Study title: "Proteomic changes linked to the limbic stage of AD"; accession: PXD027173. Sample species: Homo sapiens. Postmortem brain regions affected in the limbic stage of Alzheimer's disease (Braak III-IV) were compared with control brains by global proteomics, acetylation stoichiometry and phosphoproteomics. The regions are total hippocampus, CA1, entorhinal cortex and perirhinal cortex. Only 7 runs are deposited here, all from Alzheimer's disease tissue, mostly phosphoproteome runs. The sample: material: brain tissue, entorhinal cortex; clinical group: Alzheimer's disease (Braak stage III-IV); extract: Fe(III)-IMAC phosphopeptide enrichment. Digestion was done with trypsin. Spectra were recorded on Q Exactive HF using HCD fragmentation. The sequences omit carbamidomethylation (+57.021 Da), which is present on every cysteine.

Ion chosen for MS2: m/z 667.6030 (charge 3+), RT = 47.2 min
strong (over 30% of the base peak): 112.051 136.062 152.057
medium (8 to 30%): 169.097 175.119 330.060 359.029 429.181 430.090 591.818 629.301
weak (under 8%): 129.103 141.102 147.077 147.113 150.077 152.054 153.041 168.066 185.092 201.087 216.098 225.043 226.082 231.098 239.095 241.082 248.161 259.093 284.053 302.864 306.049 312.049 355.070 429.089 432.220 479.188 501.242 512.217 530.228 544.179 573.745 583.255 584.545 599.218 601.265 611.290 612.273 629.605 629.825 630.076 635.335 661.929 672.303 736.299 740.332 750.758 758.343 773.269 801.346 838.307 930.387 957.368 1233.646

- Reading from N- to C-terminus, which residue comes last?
  Arginine, R.

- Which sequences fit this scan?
  PAMETAAEENTEQS[+79.9663]QER - near certain

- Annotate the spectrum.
  175.12: y1+, 432.22: y3+, 599.22: y4+, 957.37: y7+, 479.19: y7++, 169.10: b2+, 429.18: b4+, 530.23: b5+, 601.27: b6+, 672.30: b7+, 801.35: b8+, 930.39: b9+, 501.24: y4-H3PO4+, 629.30: y5-H3PO4+, 758.34: y6-H3PO4+, 838.31: y6-H2O+, 512.22: b5-H2O+, 583.26: b6-H2O+, 141.10: a2+, 661.93: precursor-NH3+++